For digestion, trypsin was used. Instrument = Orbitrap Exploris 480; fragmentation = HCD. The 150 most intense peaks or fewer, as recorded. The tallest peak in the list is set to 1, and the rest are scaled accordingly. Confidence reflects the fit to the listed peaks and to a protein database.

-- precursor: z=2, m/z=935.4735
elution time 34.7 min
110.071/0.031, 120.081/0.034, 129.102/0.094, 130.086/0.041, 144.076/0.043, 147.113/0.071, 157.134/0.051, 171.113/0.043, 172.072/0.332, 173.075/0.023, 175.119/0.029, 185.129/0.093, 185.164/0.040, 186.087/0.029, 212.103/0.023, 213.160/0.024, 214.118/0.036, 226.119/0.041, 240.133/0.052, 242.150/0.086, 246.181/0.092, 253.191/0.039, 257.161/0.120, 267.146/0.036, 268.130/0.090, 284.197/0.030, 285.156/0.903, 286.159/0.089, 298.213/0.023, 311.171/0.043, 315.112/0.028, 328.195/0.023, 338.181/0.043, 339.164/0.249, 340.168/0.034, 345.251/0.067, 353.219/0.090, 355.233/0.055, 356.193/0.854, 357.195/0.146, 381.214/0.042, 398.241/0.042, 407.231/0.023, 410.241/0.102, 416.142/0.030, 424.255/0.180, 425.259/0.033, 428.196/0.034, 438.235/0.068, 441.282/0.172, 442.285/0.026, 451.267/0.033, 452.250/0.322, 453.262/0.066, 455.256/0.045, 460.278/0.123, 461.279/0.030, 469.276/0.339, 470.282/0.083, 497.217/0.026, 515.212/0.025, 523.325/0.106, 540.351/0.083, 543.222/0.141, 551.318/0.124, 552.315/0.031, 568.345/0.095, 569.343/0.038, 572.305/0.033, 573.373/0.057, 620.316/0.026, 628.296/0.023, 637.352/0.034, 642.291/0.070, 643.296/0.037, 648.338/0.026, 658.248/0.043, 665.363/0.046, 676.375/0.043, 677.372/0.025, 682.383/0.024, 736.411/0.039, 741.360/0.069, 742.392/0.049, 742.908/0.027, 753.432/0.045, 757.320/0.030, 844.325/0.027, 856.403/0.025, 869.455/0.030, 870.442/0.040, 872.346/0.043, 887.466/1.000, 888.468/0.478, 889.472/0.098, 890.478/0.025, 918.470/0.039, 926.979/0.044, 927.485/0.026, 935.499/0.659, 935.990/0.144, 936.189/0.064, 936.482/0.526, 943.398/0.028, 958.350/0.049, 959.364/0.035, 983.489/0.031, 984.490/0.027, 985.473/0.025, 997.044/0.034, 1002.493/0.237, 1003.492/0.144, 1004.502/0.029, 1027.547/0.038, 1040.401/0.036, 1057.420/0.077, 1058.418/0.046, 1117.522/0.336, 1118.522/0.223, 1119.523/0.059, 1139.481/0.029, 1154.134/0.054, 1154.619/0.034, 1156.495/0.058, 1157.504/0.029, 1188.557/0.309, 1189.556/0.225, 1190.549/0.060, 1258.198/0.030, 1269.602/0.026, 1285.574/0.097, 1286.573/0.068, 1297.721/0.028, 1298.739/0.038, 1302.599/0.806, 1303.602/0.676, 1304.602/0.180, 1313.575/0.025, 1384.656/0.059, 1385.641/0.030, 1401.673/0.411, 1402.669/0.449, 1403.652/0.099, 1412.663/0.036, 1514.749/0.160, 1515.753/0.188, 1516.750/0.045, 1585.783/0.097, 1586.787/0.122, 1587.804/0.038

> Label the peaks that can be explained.
y1-18 (129.102), y1-17 (130.086), a2 (144.076), y1 (147.113), internal LA-28 (157.134), internal GL (171.113), b2 (172.072), b2 M+1 (173.075), internal LA (185.129), internal LV-28 (185.164), internal NA (186.087), internal PN (212.103), internal LV (213.160), internal VN (214.118), internal GLA (242.150), y2 (246.181), a3 (257.161), b3-18 (267.146), b3-17 (268.130), internal ALV (284.197), b3 (285.156), b3 M+1 (286.159), internal LAL (298.213), internal PNC (315.112), b4-18 (338.181), b4-17 (339.164), b4-17 M+1 (340.168), y3 (345.251), internal GLAL (355.233), b4 (356.193), b4 M+1 (357.195), internal ALVN (398.241), internal NADD (416.142), internal PNCL (428.196), a5 (441.282), a5 M+1 (442.285), b5-18 (451.267), b5-17 (452.250), y4 (460.278), y4 M+1 (461.279), b5 (469.276), b5 M+1 (470.282), a6 (540.351), internal PNCLD (543.222), b6-17 (551.318), b6 (568.345), b6 M+1 (569.343), internal PNCLDV (642.291), internal PNCLDV M+1 (643.296), b7-17 (665.363), y6 (676.375), y6 M+1 (677.372), b7 (682.383), b8 (753.432), y8-18 (869.455), y8-17 (870.442), y8 (887.466), y8 M+1 (888.468), y8 M+2 (889.472), y8 M+3 (890.478), b10 (983.489), b10 M+1 (984.490), y9-17 (985.473), y9 (1002.493), y9 M+1 (1003.492), y9 M+2 (1004.502), y10 (1117.522), y10 M+1 (1118.522), y10 M+2 (1119.523), y11 (1188.557), y11 M+1 (1189.556), y12-17 (1285.574), y12-17 M+1 (1286.573), y12 (1302.599), y12 M+1 (1303.602), y12 M+2 (1304.602), y13-17 (1384.656), y13 (1401.673), y13 M+1 (1402.669), y14 (1514.749), y14 M+1 (1515.753), y14 M+2 (1516.750), y15 (1585.783), y15 M+1 (1586.787), y15 M+2 (1587.804)

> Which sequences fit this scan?
NGLALVNADDPNCLDVVK
Chance of being right: 99%
Close rivals: n/a

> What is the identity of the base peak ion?
m/z 887.466, ion y8, the last 8 residues (PNCLDVVK), charge 1+.

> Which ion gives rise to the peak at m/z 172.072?
m/z 172.072 is assigned as b2, that is, the first 2 residues (NG), charge 1+.

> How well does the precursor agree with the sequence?
With a calculated m/z of 935.4724, the error comes to +1.2 ppm.